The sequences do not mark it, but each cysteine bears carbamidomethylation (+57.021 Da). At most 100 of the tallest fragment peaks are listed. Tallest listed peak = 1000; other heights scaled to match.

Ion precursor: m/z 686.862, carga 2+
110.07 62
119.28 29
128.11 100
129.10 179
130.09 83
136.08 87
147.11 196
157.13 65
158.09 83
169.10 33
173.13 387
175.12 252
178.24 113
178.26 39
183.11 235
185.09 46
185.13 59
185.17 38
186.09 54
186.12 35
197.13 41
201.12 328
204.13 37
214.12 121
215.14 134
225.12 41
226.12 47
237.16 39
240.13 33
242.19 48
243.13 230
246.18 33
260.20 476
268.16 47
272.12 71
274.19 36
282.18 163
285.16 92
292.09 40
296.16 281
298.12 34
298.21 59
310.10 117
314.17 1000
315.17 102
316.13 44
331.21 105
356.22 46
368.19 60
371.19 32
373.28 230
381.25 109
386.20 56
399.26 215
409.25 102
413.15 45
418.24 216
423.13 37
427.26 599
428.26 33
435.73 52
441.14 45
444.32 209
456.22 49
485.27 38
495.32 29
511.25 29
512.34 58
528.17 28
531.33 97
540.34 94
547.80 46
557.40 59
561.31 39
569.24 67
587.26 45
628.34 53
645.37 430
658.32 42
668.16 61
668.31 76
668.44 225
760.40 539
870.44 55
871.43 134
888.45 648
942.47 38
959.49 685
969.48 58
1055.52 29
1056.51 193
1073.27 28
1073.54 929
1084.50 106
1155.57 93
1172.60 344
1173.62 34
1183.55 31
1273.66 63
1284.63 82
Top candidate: VTVNAQDNLSGVR
Certainty: 99%
Molecular formula: C56H97N19O21
Monoisotopic mass: 1371.7106 Da
Intensity explained: 47%
Bonds covered: 12 of 12
Measured neutral mass: 1371.709 Da
Marked peaks:
mz,ion
158.09,y1-17
173.13,a2
175.12,y1
183.11,b2-18
186.09,int(NA)
186.12,int(VN-28)
201.12,b2
214.12,int(VN)
274.19,y2
282.18,b3-18
285.16,int(VNA)
331.21,y3
386.20,int(TVNA)
418.24,y4
435.73,y8-18^2
485.27,b5
531.33,y5
628.34,y6-17
645.37,y6
760.40,y7
870.44,y8-18
871.43,y8-17
888.45,y8
942.47,y9-17
959.49,y9
1055.52,y10-18
1056.51,y10-17
1073.54,y10
1172.60,y11
1273.66,y12

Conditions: Derived from Moorella thermoacetica ATCC 39073. Recorded for this sample: strain: ATCC 39073. enzyme=trypsin. For these measurements the instrument was Orbitrap Fusion Lumos and fragmentation was done by HCD.